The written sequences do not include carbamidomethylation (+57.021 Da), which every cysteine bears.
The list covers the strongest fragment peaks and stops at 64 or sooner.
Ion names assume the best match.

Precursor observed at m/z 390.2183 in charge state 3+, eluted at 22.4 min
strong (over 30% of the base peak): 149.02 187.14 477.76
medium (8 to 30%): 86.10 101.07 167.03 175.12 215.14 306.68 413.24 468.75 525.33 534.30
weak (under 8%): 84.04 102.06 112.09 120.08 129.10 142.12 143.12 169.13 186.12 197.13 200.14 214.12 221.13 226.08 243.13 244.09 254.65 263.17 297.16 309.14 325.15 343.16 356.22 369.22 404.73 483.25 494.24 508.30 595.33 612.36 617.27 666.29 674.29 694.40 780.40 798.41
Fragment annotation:
- 175.12: y1
- 525.33: y4
- 263.17: y4++
- 612.36: y5
- 306.68: y5++
- 356.22: y6++
- 413.24: y7++
- 477.76: y8++
- 534.30: y9++
- 215.14: b2
- 508.30: y4-NH3
- 254.65: y4-NH3++
- 595.33: y5-NH3
- 694.40: y6-NH3
- 404.73: y7-NH3++
- 468.75: y8-H2O++
- 197.13: b2-H2O
- 187.14: a2
- 186.12: int. NV-CO
- 214.12: int. NV
- 226.08: int. EN-H2O
- 243.13: int. LE
- 244.09: int. EN
- 325.15: int. ENV-H2O
- 343.16: int. ENV
- 84.04: E-H2O immonium
- 86.10: L/I immonium
- 102.06: E immonium
- 112.09: R-NH3 immonium
Proposed peptide: TLENVSPPRR
Match confidence: 0.99
Chemical formula: C49H85N17O16
Error: -2.5 ppm
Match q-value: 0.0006
Protein: Fibronectin (FN1, P02751)
Taxon: Homo sapiens
Precursor neutral mass: 1167.633 Da
Cleavage: one end was not made by the enzyme
Stretches of unproven order: P7-R9

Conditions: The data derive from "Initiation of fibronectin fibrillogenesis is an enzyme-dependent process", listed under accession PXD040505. The origin of the sample is Homo sapiens. The study asks whether fibronectin fibril formation starts with an enzyme-dependent step before force transmission, namely fibronectin oxidation by lysyl oxidase family members. Mass spectrometry was used to detect oxidation of lysine residues on fibronectin. The peptides come from proteins digested with trypsin. The fragments were produced by HCD.